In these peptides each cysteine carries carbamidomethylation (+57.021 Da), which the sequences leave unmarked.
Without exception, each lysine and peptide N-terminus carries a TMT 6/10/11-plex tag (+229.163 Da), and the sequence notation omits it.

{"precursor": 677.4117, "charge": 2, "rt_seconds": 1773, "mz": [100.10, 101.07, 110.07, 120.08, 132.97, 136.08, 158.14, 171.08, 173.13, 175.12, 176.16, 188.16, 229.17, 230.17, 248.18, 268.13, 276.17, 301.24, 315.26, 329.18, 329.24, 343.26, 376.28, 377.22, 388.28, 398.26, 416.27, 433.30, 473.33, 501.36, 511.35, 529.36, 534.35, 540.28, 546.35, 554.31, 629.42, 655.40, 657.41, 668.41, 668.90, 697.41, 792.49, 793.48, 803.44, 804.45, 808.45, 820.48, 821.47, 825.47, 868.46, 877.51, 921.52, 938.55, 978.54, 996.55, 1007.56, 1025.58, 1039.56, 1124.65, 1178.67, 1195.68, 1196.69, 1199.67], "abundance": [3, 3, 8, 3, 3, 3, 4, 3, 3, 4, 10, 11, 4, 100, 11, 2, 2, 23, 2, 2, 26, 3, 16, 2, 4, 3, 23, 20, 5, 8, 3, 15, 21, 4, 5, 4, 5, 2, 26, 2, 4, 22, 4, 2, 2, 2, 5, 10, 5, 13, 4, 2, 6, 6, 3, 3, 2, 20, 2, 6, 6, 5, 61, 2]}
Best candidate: VSLQYTGK, probability 0.99
Mods: only the fixed ones | Chemical formula: C56[13C]8H106N12[15N]2O17 | Calculated monoisotopic mass: 1352.8069 Da | Cleavages seen: 7 of 7 | Order taken from the database: none
Identified fragments:
376.28,y1
433.30,y2
534.35,y3
697.41,y4
825.47,y5
938.55,y6
1025.58,y7
329.24,b1
416.27,b2
529.36,b3
657.41,b4
820.48,b5
921.52,b6
978.54,b7
808.45,y5-NH3
398.26,b2-H2O
511.35,b3-H2O
301.24,a1
388.28,a2
501.36,a3
629.42,a4
792.49,a5
668.41,parent-H2O++
668.90,parent-NH3++
329.18,int. SLQ
101.07,immonium Q
136.08,immonium Y
230.17,cleaved tag

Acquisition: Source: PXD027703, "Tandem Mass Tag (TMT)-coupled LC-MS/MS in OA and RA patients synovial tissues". The sample comes from Homo sapiens. Recorded for this sample: run type: fraction series; material: synovial tissue; mixed groups: rheumatoid arthritis pools and osteoarthritis pools; extract: high pH reversed-phase peptide fraction. Protein digestion was performed with trypsin. Spectra were acquired by HCD fragmentation; the instrument was Q Exactive.